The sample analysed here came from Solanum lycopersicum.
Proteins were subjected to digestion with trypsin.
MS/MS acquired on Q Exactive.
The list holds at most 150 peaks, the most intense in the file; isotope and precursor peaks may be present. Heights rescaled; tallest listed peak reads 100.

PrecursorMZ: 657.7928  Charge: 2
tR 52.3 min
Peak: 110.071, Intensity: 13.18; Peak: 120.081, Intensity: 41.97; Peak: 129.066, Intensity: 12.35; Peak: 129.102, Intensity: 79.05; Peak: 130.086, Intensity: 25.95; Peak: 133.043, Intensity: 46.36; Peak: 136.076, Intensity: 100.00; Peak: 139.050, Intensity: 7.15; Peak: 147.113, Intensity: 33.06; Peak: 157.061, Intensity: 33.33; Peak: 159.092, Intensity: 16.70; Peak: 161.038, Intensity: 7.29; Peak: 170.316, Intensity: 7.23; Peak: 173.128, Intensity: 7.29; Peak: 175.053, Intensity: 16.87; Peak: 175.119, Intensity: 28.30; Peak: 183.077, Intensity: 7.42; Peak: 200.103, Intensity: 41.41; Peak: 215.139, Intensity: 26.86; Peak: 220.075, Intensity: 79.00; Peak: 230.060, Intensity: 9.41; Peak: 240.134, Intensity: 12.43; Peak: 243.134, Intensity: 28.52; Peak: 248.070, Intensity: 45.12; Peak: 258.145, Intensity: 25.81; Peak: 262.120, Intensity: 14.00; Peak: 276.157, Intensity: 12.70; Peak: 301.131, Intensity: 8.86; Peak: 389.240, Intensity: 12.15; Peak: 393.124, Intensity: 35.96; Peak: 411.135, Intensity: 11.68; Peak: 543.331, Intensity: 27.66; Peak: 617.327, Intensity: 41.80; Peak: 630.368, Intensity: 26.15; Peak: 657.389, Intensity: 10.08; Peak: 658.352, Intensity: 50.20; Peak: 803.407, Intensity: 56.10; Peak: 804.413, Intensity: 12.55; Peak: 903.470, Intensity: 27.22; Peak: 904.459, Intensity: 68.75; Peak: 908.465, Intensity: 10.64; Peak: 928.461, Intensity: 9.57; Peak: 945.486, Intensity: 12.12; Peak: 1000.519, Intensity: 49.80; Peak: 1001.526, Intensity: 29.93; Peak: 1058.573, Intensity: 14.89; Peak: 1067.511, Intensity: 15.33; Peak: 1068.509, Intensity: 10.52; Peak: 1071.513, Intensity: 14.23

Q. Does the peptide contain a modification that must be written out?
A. Yep: carbamidomethylation on C1.

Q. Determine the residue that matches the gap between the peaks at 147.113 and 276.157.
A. Observed 129.044, residue mass 129.043, matched to glutamate (E).

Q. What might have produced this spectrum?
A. C[Carbamidomethyl]SYTWNNIEK - 99%

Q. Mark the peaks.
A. 147.113: y1, 276.157: y2, 389.240: y3, 617.327: y5, 803.407: y6, 904.459: y7, 1067.511: y8, 248.070: b2, 411.135: b3, 129.102: y1-H2O, 130.086: y1-NH3, 258.145: y2-H2O, 230.060: b2-H2O, 393.124: b3-H2O, 133.043: a1, 220.075: a2, 215.139: internal-IE-CO, 243.134: internal-IE, 301.131: internal-WN, 136.076: immonium Y, 159.092: immonium W, 804.413: y6 13C, 1068.509: y8 13C

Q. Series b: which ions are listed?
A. b2 and b3.

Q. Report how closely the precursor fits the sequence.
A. Calc. m/z 657.7928, error 0.0 ppm.